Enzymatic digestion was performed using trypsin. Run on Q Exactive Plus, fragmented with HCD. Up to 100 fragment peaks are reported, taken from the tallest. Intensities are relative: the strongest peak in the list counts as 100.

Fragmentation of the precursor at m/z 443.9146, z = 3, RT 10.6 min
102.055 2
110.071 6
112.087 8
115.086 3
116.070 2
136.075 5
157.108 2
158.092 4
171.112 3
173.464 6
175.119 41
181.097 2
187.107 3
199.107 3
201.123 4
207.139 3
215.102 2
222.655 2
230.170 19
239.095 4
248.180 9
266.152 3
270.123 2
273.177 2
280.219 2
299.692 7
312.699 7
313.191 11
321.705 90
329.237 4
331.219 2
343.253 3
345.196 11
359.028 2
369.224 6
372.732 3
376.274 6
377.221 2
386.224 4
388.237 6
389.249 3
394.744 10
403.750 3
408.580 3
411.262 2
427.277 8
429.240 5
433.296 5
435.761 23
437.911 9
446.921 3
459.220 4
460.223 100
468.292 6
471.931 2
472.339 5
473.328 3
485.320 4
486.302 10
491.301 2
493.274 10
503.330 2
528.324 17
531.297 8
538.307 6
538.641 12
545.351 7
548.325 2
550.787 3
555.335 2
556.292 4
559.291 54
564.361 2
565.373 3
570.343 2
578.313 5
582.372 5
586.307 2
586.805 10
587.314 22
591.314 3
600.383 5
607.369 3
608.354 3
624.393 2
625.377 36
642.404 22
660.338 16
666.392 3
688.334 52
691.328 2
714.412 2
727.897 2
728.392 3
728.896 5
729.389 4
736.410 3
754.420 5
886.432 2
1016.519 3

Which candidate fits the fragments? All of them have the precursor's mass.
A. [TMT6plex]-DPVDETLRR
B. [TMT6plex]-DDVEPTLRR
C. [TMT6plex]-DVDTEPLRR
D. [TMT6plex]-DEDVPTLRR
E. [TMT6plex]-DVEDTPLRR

The answer is B. Matched b and y fragment ions: 9 for A, 16 for B, 10 for C, 12 for D and 10 for E.

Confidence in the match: 99%
Matched peaks:
| m/z | ion |
|---|---|
| 175.12 | y1 |
| 331.22 | y2 |
| 222.66 | y3++ |
| 545.35 | y4 |
| 273.18 | y4++ |
| 642.40 | y5 |
| 321.71 | y5++ |
| 386.22 | y6++ |
| 435.76 | y7++ |
| 493.27 | y8++ |
| 345.20 | b1 |
| 460.22 | b2 |
| 559.29 | b3 |
| 688.33 | b4 |
| 886.43 | b6 |
| 578.31 | b8++ |
| 157.11 | y1-H2O |
| 158.09 | y1-NH3 |
| 427.28 | y3-NH3 |
| 528.32 | y4-NH3 |
| 624.39 | y5-H2O |
| 625.38 | y5-NH3 |
| 312.70 | y5-H2O++ |
| 313.19 | y5-NH3++ |
| 754.42 | y6-NH3 |
| 377.22 | y6-H2O++ |
| 531.30 | a3 |
| 660.34 | a4 |
| 437.91 | precursor-H2O+++ |
| 171.11 | internal-PT-CO |
| 181.10 | internal-PT-H2O |
| 187.11 | internal-DV-CO |
| 199.11 | internal-PT |
| 215.10 | internal-DV |
| 468.29 | internal-PTLR |
| 102.06 | imm(E) |
| 112.09 | imm(R-NH3) |
| 230.17 | intact tag |